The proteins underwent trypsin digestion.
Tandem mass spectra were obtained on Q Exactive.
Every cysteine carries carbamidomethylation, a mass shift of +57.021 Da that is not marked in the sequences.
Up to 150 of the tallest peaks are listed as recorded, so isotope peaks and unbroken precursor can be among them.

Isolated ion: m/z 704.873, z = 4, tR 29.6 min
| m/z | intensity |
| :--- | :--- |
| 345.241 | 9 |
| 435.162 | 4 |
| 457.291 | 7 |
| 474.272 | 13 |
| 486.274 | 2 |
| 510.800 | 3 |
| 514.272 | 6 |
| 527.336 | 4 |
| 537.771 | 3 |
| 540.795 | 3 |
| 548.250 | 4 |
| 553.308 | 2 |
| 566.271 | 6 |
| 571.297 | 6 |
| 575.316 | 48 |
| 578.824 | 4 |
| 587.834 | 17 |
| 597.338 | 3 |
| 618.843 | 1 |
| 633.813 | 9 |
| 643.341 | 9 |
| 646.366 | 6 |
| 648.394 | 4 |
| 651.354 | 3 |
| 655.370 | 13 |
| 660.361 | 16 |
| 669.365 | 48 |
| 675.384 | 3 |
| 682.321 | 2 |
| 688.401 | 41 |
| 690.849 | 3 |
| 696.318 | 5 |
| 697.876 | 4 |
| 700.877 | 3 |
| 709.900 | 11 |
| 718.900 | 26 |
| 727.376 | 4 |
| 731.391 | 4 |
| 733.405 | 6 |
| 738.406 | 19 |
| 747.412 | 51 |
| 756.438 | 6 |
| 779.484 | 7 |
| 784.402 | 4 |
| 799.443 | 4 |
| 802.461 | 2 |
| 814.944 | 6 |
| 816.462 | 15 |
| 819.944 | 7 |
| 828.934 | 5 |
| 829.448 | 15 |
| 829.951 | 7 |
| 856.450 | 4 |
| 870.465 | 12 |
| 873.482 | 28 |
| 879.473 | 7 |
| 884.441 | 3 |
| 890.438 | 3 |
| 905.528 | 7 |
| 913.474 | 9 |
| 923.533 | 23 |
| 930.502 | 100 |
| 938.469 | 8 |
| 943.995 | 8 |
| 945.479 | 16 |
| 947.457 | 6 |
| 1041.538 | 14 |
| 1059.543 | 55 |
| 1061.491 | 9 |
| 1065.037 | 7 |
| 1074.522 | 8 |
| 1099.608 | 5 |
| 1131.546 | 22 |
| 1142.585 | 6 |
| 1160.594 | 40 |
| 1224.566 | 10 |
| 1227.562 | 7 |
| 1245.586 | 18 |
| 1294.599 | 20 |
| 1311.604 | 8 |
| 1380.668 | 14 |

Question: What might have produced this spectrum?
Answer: HTVSKLIGSPPGYVGYTEGGQLTEAVR [near certain, 99%]

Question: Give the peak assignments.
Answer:
mz,ion
474.272,y4+
510.800,b10++
553.308,b5+
575.316,y5+
578.824,b12-H2O++
587.834,b12++
648.394,b6-H2O+
660.361,b13-H2O++
669.365,b13++
682.321,y13-NH3++
688.401,y6+
690.849,y13++
709.900,b14-H2O++
718.900,b14++
738.406,b15-H2O++
747.412,b15++
779.484,b7+
799.443,y7-NH3+
816.462,y7+
819.944,b16-H2O++
828.934,b16++
856.450,y8-NH3+
870.465,b17-H2O++
873.482,y8+
879.473,b17++
890.438,y17-NH3++
905.528,b9-H2O+
913.474,y9-NH3+
923.533,b9+
930.502,y9+
938.469,y18-H2O++
943.995,b18++
947.457,y18++
1041.538,y10-H2O+
1059.543,y10+
1065.037,b21++
1142.585,y11-H2O+
1160.594,y11+
1380.668,y13+

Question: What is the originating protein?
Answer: Chaperone protein ClpC1, chloroplastic (CLPC1, Q9FI56), residues 681 to 707 (other genes whose proteins hold it: 4).